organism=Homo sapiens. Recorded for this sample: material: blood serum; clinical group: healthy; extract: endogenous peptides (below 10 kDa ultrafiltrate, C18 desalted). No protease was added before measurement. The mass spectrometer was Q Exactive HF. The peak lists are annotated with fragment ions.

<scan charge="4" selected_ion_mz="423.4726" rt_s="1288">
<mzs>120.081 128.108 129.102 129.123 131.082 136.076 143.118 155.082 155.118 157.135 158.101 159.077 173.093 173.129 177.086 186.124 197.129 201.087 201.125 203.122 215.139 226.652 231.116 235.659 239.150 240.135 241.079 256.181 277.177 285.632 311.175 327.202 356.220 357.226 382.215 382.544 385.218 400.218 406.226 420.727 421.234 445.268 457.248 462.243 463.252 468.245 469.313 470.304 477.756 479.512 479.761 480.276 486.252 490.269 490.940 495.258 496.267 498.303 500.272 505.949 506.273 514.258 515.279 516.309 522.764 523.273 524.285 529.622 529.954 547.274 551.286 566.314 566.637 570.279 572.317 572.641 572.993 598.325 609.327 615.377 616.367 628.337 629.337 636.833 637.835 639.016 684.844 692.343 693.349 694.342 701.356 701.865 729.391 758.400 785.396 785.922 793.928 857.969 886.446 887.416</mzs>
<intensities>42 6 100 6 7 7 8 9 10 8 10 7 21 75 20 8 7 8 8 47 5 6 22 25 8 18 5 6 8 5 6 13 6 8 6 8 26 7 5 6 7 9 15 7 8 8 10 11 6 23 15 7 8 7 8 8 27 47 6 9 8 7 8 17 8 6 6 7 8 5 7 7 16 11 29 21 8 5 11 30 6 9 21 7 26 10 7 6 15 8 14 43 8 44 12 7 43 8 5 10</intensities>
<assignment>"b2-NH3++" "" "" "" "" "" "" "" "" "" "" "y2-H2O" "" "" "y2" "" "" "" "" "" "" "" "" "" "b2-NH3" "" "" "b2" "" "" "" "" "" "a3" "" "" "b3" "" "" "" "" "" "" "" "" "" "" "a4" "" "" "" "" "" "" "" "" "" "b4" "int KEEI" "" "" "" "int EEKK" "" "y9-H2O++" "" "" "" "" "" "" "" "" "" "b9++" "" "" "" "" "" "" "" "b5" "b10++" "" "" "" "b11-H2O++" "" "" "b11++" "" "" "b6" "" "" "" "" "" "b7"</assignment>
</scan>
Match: VRELMEEKKEEITG, probability 0.99
Mods: none
Calculated mass: 1689.8607 Da
Cleavages seen: 10 of 13
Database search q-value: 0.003
Protein match: Talin-1 (TLN1, Q9Y490)
Protein positions: 130-143
Neutral mass: 1689.861 Da
Residues the ladder does not order: V1-R2, T13-G14